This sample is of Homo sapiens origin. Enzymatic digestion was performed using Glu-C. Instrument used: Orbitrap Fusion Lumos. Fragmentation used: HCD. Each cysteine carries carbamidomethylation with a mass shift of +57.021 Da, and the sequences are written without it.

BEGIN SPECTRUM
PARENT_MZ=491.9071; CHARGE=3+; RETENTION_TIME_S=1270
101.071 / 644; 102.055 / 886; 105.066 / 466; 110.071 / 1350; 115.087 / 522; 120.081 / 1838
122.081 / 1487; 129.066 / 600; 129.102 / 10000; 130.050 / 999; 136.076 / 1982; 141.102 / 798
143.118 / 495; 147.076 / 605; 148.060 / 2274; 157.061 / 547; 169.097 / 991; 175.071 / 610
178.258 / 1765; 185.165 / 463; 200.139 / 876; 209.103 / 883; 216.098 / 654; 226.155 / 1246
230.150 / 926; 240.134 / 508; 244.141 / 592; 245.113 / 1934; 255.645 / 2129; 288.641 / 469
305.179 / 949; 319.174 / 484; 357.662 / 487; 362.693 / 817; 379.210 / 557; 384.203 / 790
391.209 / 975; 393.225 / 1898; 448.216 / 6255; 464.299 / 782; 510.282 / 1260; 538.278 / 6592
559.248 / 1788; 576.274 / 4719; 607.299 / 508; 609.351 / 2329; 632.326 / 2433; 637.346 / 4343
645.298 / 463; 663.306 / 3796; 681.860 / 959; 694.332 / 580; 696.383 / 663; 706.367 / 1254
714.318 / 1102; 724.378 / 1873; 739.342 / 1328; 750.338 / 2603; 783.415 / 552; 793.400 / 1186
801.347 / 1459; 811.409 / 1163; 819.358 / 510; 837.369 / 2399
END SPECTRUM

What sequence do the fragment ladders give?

The precursor's neutral mass is 1472.699 Da, given m/z 491.9071 and charge 3+.

y ions, from the C-terminus, starting at water plus a proton (19.018):
y1 148.060: +129.042 = E
y? 448.216: +300.156 = an unread stretch
y? 576.274: +128.058 = Q
y? 663.306: +87.032 = S
y? 750.338: +87.032 = S
y? 837.369: +87.031 = S
The whole peptide (MH+) lies 636.34 above the last y ion, matching an unread stretch

The b series is read from the N-terminus and starts from a proton (1.007):
b2 244.141: +243.134 = a mass that would fit D + K, or R + S
b3 391.209: +147.068 = F
b4 538.278: +147.069 = F
b5 637.346: +99.068 = V
b6 724.378: +87.032 = S
b7 811.409: +87.031 = S

That gives {243.134}FFVSSSQ{300.156}E; these steps do not settle the rest.

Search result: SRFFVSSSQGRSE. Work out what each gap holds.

Gap 243.134 -> SR (243.133)
Gap 300.156 -> GRS (300.155)
The whole peptide comes to 1472.701 Da, against 1472.699 measured.

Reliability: 0.99
Peak labels:
101.071 → imm Q
102.055 → imm E
120.081 → imm F
130.050 → y1-18
147.076 → int. SS-28
148.060 → y1
157.061 → int. SS-18
175.071 → int. SS
216.098 → y4-17^2
244.141 → b2
288.641 → y5^2
319.174 → b5^2
362.693 → b6^2
391.209 → b3
448.216 → y4
510.282 → a4
538.278 → b4
559.248 → y5-17
576.274 → y5
609.351 → a5
637.346 → b5
645.298 → y6-18
663.306 → y6
696.383 → a6
706.367 → b6-18
724.378 → b6
750.338 → y7
783.415 → a7
793.400 → b7-18
811.409 → b7
819.358 → y8-18
837.369 → y8